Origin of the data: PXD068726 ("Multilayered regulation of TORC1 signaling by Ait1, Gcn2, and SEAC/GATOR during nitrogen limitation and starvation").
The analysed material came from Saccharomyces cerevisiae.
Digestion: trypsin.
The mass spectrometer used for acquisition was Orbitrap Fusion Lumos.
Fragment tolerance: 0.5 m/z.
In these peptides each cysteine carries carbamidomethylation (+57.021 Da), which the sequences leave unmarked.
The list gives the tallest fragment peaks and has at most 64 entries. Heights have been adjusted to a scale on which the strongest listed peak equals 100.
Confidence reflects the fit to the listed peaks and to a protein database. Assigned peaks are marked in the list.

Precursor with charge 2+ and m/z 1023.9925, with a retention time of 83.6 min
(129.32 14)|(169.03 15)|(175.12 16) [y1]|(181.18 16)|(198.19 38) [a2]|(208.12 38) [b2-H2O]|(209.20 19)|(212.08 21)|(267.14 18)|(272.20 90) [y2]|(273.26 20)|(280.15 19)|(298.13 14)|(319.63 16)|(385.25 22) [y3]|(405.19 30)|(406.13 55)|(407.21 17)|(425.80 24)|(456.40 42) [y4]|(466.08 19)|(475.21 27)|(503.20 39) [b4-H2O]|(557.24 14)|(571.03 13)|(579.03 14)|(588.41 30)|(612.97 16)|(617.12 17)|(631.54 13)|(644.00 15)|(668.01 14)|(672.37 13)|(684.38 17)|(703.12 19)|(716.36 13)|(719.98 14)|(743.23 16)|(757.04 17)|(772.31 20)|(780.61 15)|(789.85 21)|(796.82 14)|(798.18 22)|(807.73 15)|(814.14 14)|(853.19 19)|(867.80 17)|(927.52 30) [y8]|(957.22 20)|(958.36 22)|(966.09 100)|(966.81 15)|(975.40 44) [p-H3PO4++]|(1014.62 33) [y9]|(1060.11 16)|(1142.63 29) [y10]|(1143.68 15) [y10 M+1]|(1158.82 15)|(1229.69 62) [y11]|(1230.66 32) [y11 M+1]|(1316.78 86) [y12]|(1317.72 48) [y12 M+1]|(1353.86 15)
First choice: QPQS[+79.9663]PLSSQSTQNQAIPR
Reliability: almost certain, 99%
Modified residues: phosphorylation on S4
Molecular formula: C81H136N27O33P
Mass error: +8.4 ppm
Bonds covered: 9 of 17
Residues the ladder does not order: Q1-L6, T11-Q14